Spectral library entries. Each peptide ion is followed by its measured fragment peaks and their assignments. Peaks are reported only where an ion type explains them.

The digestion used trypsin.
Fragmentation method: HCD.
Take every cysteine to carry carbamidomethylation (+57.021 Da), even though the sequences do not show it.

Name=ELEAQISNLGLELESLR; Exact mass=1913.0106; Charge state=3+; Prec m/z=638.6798
143.118 = 12.4 int(LG-CO)
158.093 = 11.5 y1-NH3
171.112 = 6.2 int(LG)
173.128 = 10.8 int(IS-CO)
175.119 = 43.0 y1
183.076 = 4.3 int(EA-H2O)
183.113 = 4.8 int(IS-H2O)
200.103 = 9.9 int(AQ)
200.139 = 5.5 int(NL-CO)
201.087 = 5.9 int(EA)
201.123 = 11.5 int(IS)
202.082 = 6.8 int(SN)
215.139 = 100.0 a2
225.123 = 28.8 b2-H2O
228.134 = 4.3 int(NL)
243.134 = 31.0 b2
271.176 = 8.4 y2-NH3
288.203 = 7.5 y2
300.156 = 6.7 int(GLE)
311.137 = 6.7 int(EAQ-H2O)
315.166 = 3.8 int(ISN)
329.146 = 6.0 int(EAQ)
344.184 = 5.6 a3
354.167 = 14.7 b3-H2O
358.211 = 3.8 y3-NH3
372.179 = 6.3 b3
375.235 = 15.5 y3
425.200 = 6.1 b4-H2O
504.278 = 18.0 y4
553.258 = 4.2 b5-H2O
571.271 = 4.1 b5
617.363 = 25.7 y5
728.395 = 6.7 y6-H2O
746.405 = 22.7 y6
859.488 = 7.0 y7
916.511 = 25.4 y8
980.503 = 4.2 b9-H2O
1029.603 = 3.9 y9
//
ID confidence: firm, 99%

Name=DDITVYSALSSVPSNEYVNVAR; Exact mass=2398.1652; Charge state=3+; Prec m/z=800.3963
171.113 = 13.2 int(VA)
173.128 = 16.3 int(TV-CO)
175.119 = 34.1 y1
183.113 = 10.4 int(TV-H2O)
185.092 = 12.4 int(PS)
185.128 = 8.0 int(AL)
186.123 = 6.2 int(VN-CO)
197.128 = 18.5 int(VP)
201.123 = 21.0 int(TV)
203.066 = 11.1 a2
214.119 = 9.7 int(VN)
215.139 = 11.5 int(IT)
231.061 = 21.2 b2
233.092 = 10.2 int(YS-H2O)
244.092 = 6.1 int(NE)
246.156 = 9.8 y2
251.102 = 5.5 int(YS)
263.139 = 7.3 int(VY)
272.159 = 8.8 int(SAL)
281.123 = 6.1 int(PSN-H2O)
299.136 = 8.1 int(PSN)
304.129 = 12.9 int(YSA-H2O)
316.152 = 7.6 a3
322.140 = 7.0 int(YSA)
344.143 = 10.3 b3
427.182 = 44.8 b4-H2O
442.239 = 6.3 y4-NH3
445.193 = 14.9 b4
459.269 = 13.0 y4
526.250 = 14.8 b5-H2O
558.336 = 16.0 y5
574.789 = 5.9 y10^2+
721.401 = 26.1 y6
850.438 = 11.4 y7
964.485 = 14.1 y8
1051.514 = 22.8 y9
1130.555 = 5.5 y10-H2O
1131.546 = 11.1 y10-NH3
1148.570 = 100.0 y10
//
ID confidence: firm, 99%

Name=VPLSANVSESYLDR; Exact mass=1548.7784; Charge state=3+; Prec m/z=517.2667
136.076 = 47.1 immonium Y
158.091 = 10.2 y1-NH3
175.119 = 100.0 y1
197.129 = 26.7 b2
273.118 = 10.6 y2-NH3
290.146 = 11.0 y2
403.230 = 15.0 y3
566.293 = 10.0 y4
582.326 = 13.5 b6
653.321 = 17.8 y5
782.370 = 10.5 y6
869.399 = 7.6 y7
//
ID confidence: firm, 99%

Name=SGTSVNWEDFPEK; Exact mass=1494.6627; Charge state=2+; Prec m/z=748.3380
117.066 = 10.0 a2
120.081 = 41.3 immonium F
129.102 = 41.9 y1-H2O
130.086 = 21.1 y1-NH3
145.061 = 29.1 b2
147.113 = 37.8 y1
159.076 = 6.7 int(GT)
159.092 = 25.1 immonium W
159.112 = 23.7 int(SV-CO)
161.092 = 6.2 int(TS-CO)
169.097 = 8.6 int(SV-H2O)
171.076 = 21.6 int(TS-H2O)
187.107 = 12.0 int(SV)
189.086 = 8.2 int(TS)
199.107 = 28.4 int(PE-CO)
227.102 = 40.9 int(PE)
228.097 = 25.4 b3-H2O
245.076 = 5.8 int(ED)
245.128 = 5.9 int(FP)
246.108 = 15.7 b3
258.144 = 19.7 y2-H2O
273.135 = 17.9 int(NW-CO)
276.156 = 14.7 y2
301.126 = 14.9 int(NW)
315.129 = 25.2 b4-H2O
355.199 = 10.4 y3-H2O
373.208 = 100.0 y3
430.171 = 7.8 int(NWE)
431.156 = 9.5 int(WED)
520.276 = 28.9 y4
545.196 = 8.2 int(NWED)
635.303 = 9.9 y5
764.344 = 10.4 y6
950.425 = 8.1 y7
1064.468 = 9.4 y8
//
ID confidence: firm, 99%